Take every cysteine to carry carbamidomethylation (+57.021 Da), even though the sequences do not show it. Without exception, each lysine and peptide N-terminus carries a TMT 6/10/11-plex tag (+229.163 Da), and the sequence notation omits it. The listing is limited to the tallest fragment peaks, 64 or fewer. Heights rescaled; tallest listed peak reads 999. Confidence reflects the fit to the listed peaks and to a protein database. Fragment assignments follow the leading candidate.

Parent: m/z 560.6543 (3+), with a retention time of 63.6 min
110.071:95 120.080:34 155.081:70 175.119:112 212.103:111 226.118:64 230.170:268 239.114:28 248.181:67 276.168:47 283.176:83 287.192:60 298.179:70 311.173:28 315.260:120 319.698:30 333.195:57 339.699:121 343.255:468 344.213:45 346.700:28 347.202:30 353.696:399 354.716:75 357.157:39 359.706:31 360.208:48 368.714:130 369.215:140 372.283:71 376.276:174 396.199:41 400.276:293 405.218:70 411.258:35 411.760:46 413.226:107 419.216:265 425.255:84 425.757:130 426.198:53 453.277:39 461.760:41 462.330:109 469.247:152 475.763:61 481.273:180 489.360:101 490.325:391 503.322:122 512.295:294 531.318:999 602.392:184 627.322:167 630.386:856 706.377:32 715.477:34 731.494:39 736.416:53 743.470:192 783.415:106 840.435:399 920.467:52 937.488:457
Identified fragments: 175.119 [y1+] | 276.168 [y2+] | 413.226 [y3+] | 512.295 [y4+] | 627.322 [y5+] | 783.415 [y7+] | 840.435 [y8+] | 937.488 [y9+] | 469.247 [y9++] | 287.192 [b1+] | 400.276 [b2+] | 531.318 [b3+] | 630.386 [b4+] | 743.470 [b5+] | 396.199 [y3-NH3+] | 920.467 [y9-NH3+] | 372.283 [a2+] | 503.322 [a3+] | 602.392 [a4+] | 715.477 [a5+] | 155.081 [int. PG] | 212.103 [int. PGG] | 239.114 [int. HT] | 311.173 [int. PGGV] | 426.198 [int. PGGVD] | 110.071 [imm. H] | 230.170 [whole tag]
Call: GLMVLPGGVDVHTR
Estimated probability: 0.99
Chemical formula: C71[13C]4H127N20[15N]O20S
Theoretical neutral mass: 1678.9392 Da
Error: +1.1 ppm
Intensity explained: 58%
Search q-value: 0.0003
Observed mass: 1678.941 Da
Peptide ends: one end was not made by the enzyme
Residues the ladder does not order: G8-V9

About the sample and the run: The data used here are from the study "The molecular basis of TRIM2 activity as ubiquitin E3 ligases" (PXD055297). Species in the dataset: Homo sapiens and Mus musculus. Sample details: method: TMT isobaric labelling, high pH reversed-phase fractionation, nanoLC-MS/MS DDA; fraction: fraction 3. Digestion protease: trypsin. Peptide fragmentation: HCD.